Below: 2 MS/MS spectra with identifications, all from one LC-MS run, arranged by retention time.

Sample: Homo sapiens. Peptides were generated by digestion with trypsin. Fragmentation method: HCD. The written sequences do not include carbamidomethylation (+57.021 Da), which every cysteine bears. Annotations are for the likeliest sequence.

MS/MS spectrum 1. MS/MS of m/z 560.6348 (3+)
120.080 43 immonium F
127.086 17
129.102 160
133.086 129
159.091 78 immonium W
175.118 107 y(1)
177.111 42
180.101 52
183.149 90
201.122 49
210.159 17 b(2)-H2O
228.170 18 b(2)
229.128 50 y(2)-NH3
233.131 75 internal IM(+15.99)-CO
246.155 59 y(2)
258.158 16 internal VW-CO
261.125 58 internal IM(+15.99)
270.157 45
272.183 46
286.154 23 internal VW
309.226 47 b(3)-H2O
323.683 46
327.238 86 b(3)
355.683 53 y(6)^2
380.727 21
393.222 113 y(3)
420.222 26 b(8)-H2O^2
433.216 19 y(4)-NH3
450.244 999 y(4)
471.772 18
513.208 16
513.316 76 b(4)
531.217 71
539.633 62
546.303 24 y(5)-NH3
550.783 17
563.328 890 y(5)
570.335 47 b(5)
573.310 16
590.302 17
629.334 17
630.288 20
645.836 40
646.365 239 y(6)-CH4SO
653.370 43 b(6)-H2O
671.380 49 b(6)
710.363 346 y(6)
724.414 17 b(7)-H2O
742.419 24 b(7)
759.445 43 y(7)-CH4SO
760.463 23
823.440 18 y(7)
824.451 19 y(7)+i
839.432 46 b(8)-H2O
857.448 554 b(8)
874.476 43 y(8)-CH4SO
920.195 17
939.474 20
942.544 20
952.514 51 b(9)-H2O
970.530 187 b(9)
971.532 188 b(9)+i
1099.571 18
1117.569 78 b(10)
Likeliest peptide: KVVWGTADIM(+15.99)IGFAR
Confidence in the match: 99%
Chemical formula: C77H122N20O20S
Matched intensity: 82%

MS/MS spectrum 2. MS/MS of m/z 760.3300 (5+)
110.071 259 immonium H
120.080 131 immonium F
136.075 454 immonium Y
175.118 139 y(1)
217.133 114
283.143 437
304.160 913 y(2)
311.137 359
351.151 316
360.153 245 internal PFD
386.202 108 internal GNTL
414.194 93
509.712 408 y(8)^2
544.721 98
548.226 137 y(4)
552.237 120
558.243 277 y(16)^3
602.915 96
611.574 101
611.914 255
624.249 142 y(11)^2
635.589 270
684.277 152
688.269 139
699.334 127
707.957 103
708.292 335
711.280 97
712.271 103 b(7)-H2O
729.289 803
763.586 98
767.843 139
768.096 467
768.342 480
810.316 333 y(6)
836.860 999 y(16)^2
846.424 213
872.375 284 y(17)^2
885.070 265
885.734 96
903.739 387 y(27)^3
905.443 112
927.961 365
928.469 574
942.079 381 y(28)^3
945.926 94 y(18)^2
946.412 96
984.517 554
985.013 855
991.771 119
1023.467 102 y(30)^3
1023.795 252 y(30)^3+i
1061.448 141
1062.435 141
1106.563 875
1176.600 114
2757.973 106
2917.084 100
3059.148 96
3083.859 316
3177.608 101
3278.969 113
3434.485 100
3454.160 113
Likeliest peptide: (+42.01)-GAHGDSYPFDGPGNTLAHAFAPGTGLGGDAHFDEDER
Confidence in the match: 90%
Chemical formula: C165H229N47O58
Matched intensity: 36%